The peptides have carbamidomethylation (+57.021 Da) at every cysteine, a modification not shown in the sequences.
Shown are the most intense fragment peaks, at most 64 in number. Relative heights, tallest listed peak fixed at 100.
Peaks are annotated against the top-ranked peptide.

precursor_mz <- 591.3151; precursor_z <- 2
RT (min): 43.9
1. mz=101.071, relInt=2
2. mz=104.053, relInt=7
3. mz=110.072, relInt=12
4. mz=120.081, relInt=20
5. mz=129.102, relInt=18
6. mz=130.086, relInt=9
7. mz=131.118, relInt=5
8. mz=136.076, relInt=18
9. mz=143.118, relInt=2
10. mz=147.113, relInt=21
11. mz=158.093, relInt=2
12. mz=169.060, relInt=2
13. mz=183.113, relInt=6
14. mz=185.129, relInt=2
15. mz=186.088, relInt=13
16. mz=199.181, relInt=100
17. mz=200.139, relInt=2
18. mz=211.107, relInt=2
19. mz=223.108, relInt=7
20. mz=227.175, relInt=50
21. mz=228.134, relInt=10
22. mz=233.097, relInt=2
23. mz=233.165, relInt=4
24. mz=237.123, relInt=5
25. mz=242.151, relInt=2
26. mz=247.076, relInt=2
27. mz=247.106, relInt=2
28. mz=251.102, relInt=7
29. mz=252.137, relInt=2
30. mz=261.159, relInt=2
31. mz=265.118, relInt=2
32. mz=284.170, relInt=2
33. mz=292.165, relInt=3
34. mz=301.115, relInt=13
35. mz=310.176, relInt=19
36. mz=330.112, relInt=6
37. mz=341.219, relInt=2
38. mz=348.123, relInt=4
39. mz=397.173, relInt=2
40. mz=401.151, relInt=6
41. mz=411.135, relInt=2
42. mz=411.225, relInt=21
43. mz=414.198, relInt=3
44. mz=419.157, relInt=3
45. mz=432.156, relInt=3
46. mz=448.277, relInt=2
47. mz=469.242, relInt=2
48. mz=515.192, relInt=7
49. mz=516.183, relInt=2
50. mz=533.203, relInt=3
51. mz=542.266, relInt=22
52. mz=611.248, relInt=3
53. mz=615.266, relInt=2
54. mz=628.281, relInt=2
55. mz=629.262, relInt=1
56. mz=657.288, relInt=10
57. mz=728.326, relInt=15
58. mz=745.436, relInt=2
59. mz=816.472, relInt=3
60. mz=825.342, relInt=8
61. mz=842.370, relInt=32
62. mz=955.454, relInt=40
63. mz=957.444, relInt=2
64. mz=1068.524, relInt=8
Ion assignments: y1 147.113 | y2 310.176 | y3 411.225 | y4 542.266 | y5 657.288 | y6 728.326 | y7 842.370 | y8 955.454 | b2 227.175 | y1-H2O 129.102 | y1-NH3 130.086 | y2-H2O 292.165 | y7-NH3 825.342 | a2 199.181 | int. NA-CO 158.093 | int. NA 186.088 | int. LN-CO 200.139 | int. LN 228.134 | int. MT 233.097 | int. TY-CO 237.123 | int. DM 247.076 | int. TY-H2O 247.106 | int. TY 265.118 | int. NAD 301.115 | int. DMT-H2O 330.112 | int. LLN 341.219 | int. DMT 348.123 | int. LNAD 414.198 | int. ADMT 419.157 | int. NADM 432.156 | immonium M 104.053 | immonium Y 136.076
ID: ILLNADMTYK
Estimated probability: 99%
Runners-up: nothing close
Modifications: none
Molecular formula: C53H88N12O16S
Monoisotopic mass: 1180.6162 Da
Precursor mass error: -0.5 ppm
Backbone bonds with an ion: 8 of 9
From protein: Methyl-accepting chemotaxis protein (TPE_0855, S6A391)

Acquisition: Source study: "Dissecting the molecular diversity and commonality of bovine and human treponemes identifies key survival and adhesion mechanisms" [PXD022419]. Sample conditions: organism: Treponema pedis; material: cell pellet. The enzyme used for digestion was trypsin. Measured on Q Exactive.